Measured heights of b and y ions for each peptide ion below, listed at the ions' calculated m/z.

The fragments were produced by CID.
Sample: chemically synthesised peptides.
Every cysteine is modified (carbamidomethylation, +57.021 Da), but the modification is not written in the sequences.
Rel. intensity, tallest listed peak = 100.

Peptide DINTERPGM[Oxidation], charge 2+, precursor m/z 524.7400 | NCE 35
<p m="166.053" h="2.5"/> [y1+];
<p m="223.075" h="5.0"/> [y2+];
<p m="229.118" h="37.5"/> [b2+];
<p m="320.127" h="95.0"/> [y3+];
<p m="343.161" h="22.5"/> [b3+];
<p m="410.685" h="67.5"/> [y7++];
<p m="442.217" h="2.5"/> [b8++];
<p m="444.209" h="40.0"/> [b4+];
<p m="467.227" h="7.5"/> [y8++];
<p m="476.229" h="65.0"/> [y4+];
<p m="573.251" h="27.5"/> [b5+];
<p m="605.271" h="57.5"/> [y5+];
<p m="706.319" h="45.0"/> [y6+];
<p m="729.353" h="97.5"/> [b6+];
<p m="820.362" h="100.0"/> [y7+]

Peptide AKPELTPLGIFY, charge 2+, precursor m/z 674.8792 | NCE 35
<p m="200.139" h="3.0"/> [b2+];
<p m="329.150" h="44.0"/> [y2+];
<p m="369.213" h="1.0"/> [b7++];
<p m="426.235" h="1.0"/> [b4+];
<p m="442.234" h="2.0"/> [y3+];
<p m="454.266" h="2.0"/> [b9++];
<p m="499.255" h="4.0"/> [y4+];
<p m="510.808" h="13.0"/> [b10++];
<p m="539.319" h="16.0"/> [b5+];
<p m="584.342" h="45.0"/> [b11++];
<p m="612.339" h="5.0"/> [y5+];
<p m="639.361" h="6.0"/> [y11++];
<p m="640.366" h="29.0"/> [b6+];
<p m="709.392" h="29.0"/> [y6+];
<p m="737.419" h="1.0"/> [b7+];
<p m="810.440" h="23.0"/> [y7+];
<p m="850.503" h="15.0"/> [b8+];
<p m="907.525" h="8.0"/> [b9+];
<p m="923.524" h="3.0"/> [y8+];
<p m="1020.609" h="100.0"/> [b10+];
<p m="1149.619" h="42.0"/> [y10+];
<p m="1167.677" h="8.0"/> [b11+]

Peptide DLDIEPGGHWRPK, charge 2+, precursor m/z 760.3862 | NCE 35
<p m="229.118" h="3.0"/> [b2+];
<p m="244.166" h="2.0"/> [y2+];
<p m="344.145" h="16.0"/> [b3+];
<p m="400.267" h="3.0"/> [y3+];
<p m="457.229" h="4.0"/> [b4+];
<p m="467.717" h="28.0"/> [b9++];
<p m="532.275" h="3.0"/> [y9++];
<p m="586.346" h="17.0"/> [y4+];
<p m="588.817" h="21.0"/> [y10++];
<p m="638.807" h="4.0"/> [b11++];
<p m="646.331" h="8.0"/> [y11++];
<p m="687.333" h="1.0"/> [b12++];
<p m="702.873" h="20.0"/> [y12++];
<p m="723.405" h="4.0"/> [y5+];
<p m="780.426" h="3.0"/> [y6+];
<p m="837.448" h="4.0"/> [y7+];
<p m="934.427" h="100.0"/> [b9+];
<p m="1063.543" h="17.0"/> [y9+];
<p m="1120.506" h="4.0"/> [b10+];
<p m="1176.627" h="1.0"/> [y10+];
<p m="1276.607" h="10.0"/> [b11+];
<p m="1291.654" h="2.0"/> [y11+]

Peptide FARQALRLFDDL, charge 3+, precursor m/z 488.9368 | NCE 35
<p m="219.113" h="2.0"/> [b2+];
<p m="247.129" h="3.0"/> [y2+];
<p m="344.200" h="4.0"/> [b6++];
<p m="362.156" h="2.0"/> [y3+];
<p m="422.251" h="7.0"/> [b7++];
<p m="478.793" h="2.0"/> [b8++];
<p m="552.327" h="12.0"/> [b9++];
<p m="609.841" h="15.0"/> [b10++];
<p m="622.308" h="2.0"/> [y5+];
<p m="623.849" h="11.0"/> [y10++];
<p m="659.367" h="8.0"/> [y11++];
<p m="667.354" h="100.0"/> [b11++]

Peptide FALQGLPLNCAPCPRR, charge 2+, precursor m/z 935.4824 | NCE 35
<p m="332.197" h="10.0"/> [b3+];
<p m="428.273" h="15.0"/> [y3+];
<p m="460.255" h="10.0"/> [b4+];
<p m="515.737" h="10.0"/> [y8++];
<p m="517.277" h="15.0"/> [b5+];
<p m="572.279" h="10.0"/> [y9++];
<p m="620.806" h="100.0"/> [y10++];
<p m="630.361" h="20.0"/> [b6+];
<p m="677.348" h="40.0"/> [y11++];
<p m="685.356" h="40.0"/> [y5+];
<p m="705.858" h="70.0"/> [y12++];
<p m="727.414" h="15.0"/> [b7+];
<p m="756.393" h="30.0"/> [y6+];
<p m="769.888" h="30.0"/> [y13++];
<p m="826.430" h="50.0"/> [y14++];
<p m="840.498" h="15.0"/> [b8+];
<p m="848.427" h="15.0"/> [b15++];
<p m="861.948" h="50.0"/> [y15++];
<p m="916.424" h="35.0"/> [y7+];
<p m="1030.467" h="15.0"/> [y8+];
<p m="1114.571" h="10.0"/> [b10+];
<p m="1143.551" h="15.0"/> [y9+];
<p m="1185.609" h="20.0"/> [b11+];
<p m="1240.604" h="80.0"/> [y10+];
<p m="1353.688" h="10.0"/> [y11+];
<p m="1410.709" h="15.0"/> [y12+];
<p m="1442.692" h="5.0"/> [b13+];
<p m="1695.846" h="65.0"/> [b15+];
<p m="1722.889" h="5.0"/> [y15+]

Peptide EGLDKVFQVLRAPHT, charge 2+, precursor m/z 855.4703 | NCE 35
<p m="257.124" h="5.0"/> [y2+];
<p m="354.177" h="15.0"/> [y3+];
<p m="397.238" h="2.5"/> [y7++];
<p m="415.182" h="2.5"/> [b4+];
<p m="425.214" h="10.0"/> [y4+];
<p m="543.277" h="5.0"/> [b5+];
<p m="581.315" h="92.5"/> [y5+];
<p m="584.335" h="2.5"/> [y10++];
<p m="642.346" h="17.5"/> [b6+];
<p m="643.367" h="5.0"/> [b11++];
<p m="648.383" h="70.0"/> [y11++];
<p m="678.885" h="2.5"/> [b12++];
<p m="694.399" h="35.0"/> [y6+];
<p m="705.896" h="10.0"/> [y12++];
<p m="727.412" h="5.0"/> [b13++];
<p m="762.438" h="5.0"/> [y13++];
<p m="789.414" h="10.0"/> [b7+];
<p m="790.949" h="20.0"/> [y14++];
<p m="793.468" h="27.5"/> [y7+];
<p m="795.941" h="100.0"/> [b14++];
<p m="917.473" h="5.0"/> [b8+];
<p m="921.526" h="20.0"/> [y8+];
<p m="1016.541" h="12.5"/> [b9+];
<p m="1068.595" h="75.0"/> [y9+];
<p m="1129.625" h="12.5"/> [b10+];
<p m="1167.663" h="27.5"/> [y10+];
<p m="1285.726" h="35.0"/> [b11+];
<p m="1295.758" h="5.0"/> [y11+];
<p m="1356.763" h="50.0"/> [b12+]

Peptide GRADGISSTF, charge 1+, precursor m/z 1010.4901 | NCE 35
<p m="400.194" h="100.0"/> [b4+];
<p m="441.198" h="2.0"/> [y4+];
<p m="457.215" h="4.0"/> [b5+];
<p m="570.299" h="5.0"/> [b6+];
<p m="611.304" h="1.0"/> [y6+];
<p m="657.331" h="3.0"/> [b7+];
<p m="726.330" h="8.0"/> [y7+];
<p m="744.363" h="6.0"/> [b8+];
<p m="797.368" h="3.0"/> [y8+];
<p m="845.411" h="16.0"/> [b9+]

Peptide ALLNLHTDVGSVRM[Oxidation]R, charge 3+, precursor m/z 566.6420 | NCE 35
<p m="185.128" h="8.7"/> [b2+];
<p m="298.213" h="4.3"/> [b3+];
<p m="361.192" h="2.2"/> [y6++];
<p m="410.727" h="68.5"/> [y7++];
<p m="412.255" h="7.6"/> [b4+];
<p m="439.740" h="1.1"/> [b8++];
<p m="468.240" h="31.5"/> [y8++];
<p m="478.255" h="6.5"/> [y3+];
<p m="489.274" h="2.2"/> [b9++];
<p m="517.785" h="2.2"/> [b10++];
<p m="518.764" h="23.9"/> [y9++];
<p m="525.340" h="10.9"/> [b5+];
<p m="561.301" h="2.2"/> [b11++];
<p m="587.293" h="47.8"/> [y10++];
<p m="643.835" h="43.5"/> [y11++];
<p m="662.398" h="6.5"/> [b6+];
<p m="664.356" h="2.2"/> [y5+];
<p m="700.857" h="89.1"/> [y12++];
<p m="721.377" h="2.2"/> [y6+];
<p m="757.399" h="100.0"/> [y13++];
<p m="762.404" h="4.3"/> [b14++];
<p m="763.446" h="5.4"/> [b7+];
<p m="813.941" h="1.1"/> [y14++];
<p m="820.446" h="7.6"/> [y7+];
<p m="878.473" h="23.9"/> [b8+];
<p m="977.541" h="1.1"/> [b9+]

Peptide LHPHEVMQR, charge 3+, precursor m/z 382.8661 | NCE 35
<p m="175.119" h="1.0"/> [y1+];
<p m="243.135" h="2.0"/> [b4++];
<p m="251.150" h="32.0"/> [b2+];
<p m="303.178" h="3.0"/> [y2+];
<p m="307.656" h="7.0"/> [b5++];
<p m="357.190" h="6.0"/> [b6++];
<p m="400.198" h="6.0"/> [y6++];
<p m="434.218" h="8.0"/> [y3+];
<p m="448.724" h="100.0"/> [y7++];
<p m="485.262" h="3.0"/> [b4+];
<p m="517.253" h="4.0"/> [y8++];
<p m="533.286" h="6.0"/> [y4+];
<p m="614.305" h="1.0"/> [b5+];
<p m="662.329" h="6.0"/> [y5+];
<p m="799.388" h="1.0"/> [y6+]

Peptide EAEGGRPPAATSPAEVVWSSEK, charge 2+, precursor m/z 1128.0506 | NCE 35
<p m="363.187" h="5.7"/> [y3+];
<p m="450.219" h="17.1"/> [y4+];
<p m="562.770" h="1.4"/> [b12++];
<p m="600.274" h="24.3"/> [b6+];
<p m="636.299" h="44.3"/> [y5+];
<p m="646.815" h="1.4"/> [b14++];
<p m="697.326" h="2.9"/> [b7+];
<p m="711.336" h="15.7"/> [b15++];
<p m="735.367" h="28.6"/> [y6+];
<p m="760.871" h="11.4"/> [b16++];
<p m="810.405" h="11.4"/> [b17++];
<p m="828.417" h="11.4"/> [y16++];
<p m="834.436" h="21.4"/> [y7+];
<p m="865.416" h="10.0"/> [b9+];
<p m="903.444" h="15.7"/> [b18++];
<p m="906.468" h="4.3"/> [y17++];
<p m="936.453" h="12.9"/> [b10+];
<p m="946.961" h="7.1"/> [b19++];
<p m="963.478" h="100.0"/> [y8+];
<p m="990.477" h="4.3"/> [b20++];
<p m="1028.011" h="15.7"/> [y20++];
<p m="1034.515" h="4.3"/> [y9+];
<p m="1037.501" h="17.1"/> [b11+];
<p m="1054.998" h="8.6"/> [b21++];
<p m="1063.529" h="37.1"/> [y21++];
<p m="1131.568" h="1.4"/> [y10+];
<p m="1218.600" h="11.4"/> [y11+];
<p m="1221.586" h="2.9"/> [b13+];
<p m="1292.623" h="11.4"/> [b14+];
<p m="1319.648" h="5.7"/> [y12+];
<p m="1390.685" h="8.6"/> [y13+];
<p m="1421.666" h="27.1"/> [b15+];
<p m="1520.734" h="25.7"/> [b16+];
<p m="1558.775" h="2.9"/> [y15+];
<p m="1619.802" h="54.3"/> [b17+];
<p m="1655.828" h="27.1"/> [y16+];
<p m="1805.882" h="21.4"/> [b18+];
<p m="1892.914" h="4.3"/> [b19+];
<p m="1979.946" h="2.9"/> [b20+]

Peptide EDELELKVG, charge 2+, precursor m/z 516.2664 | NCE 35
<p m="175.108" h="30.0"/> [y2+];
<p m="208.647" h="1.0"/> [y4++];
<p m="245.077" h="7.0"/> [b2+];
<p m="273.168" h="3.0"/> [y5++];
<p m="303.203" h="90.0"/> [y3+];
<p m="329.710" h="4.0"/> [y6++];
<p m="374.119" h="12.0"/> [b3+];
<p m="394.232" h="5.0"/> [y7++];
<p m="416.287" h="100.0"/> [y4+];
<p m="429.216" h="12.0"/> [b7++];
<p m="451.745" h="8.0"/> [y8++];
<p m="478.750" h="71.0"/> [b8++];
<p m="487.203" h="18.0"/> [b4+];
<p m="545.329" h="84.0"/> [y5+];
<p m="616.246" h="15.0"/> [b5+];
<p m="658.413" h="24.0"/> [y6+];
<p m="729.330" h="28.0"/> [b6+];
<p m="787.456" h="15.0"/> [y7+];
<p m="857.425" h="47.0"/> [b7+];
<p m="902.483" h="2.0"/> [y8+]

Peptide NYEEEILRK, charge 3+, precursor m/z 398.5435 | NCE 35
<p m="208.653" h="2.0"/> [y3++];
<p m="265.195" h="18.0"/> [y4++];
<p m="278.114" h="8.0"/> [b2+];
<p m="303.214" h="4.0"/> [y2+];
<p m="329.716" h="8.0"/> [y5++];
<p m="416.298" h="2.0"/> [y3+];
<p m="458.759" h="100.0"/> [y7++];
<p m="524.259" h="4.0"/> [b8++];
<p m="540.290" h="28.0"/> [y8++]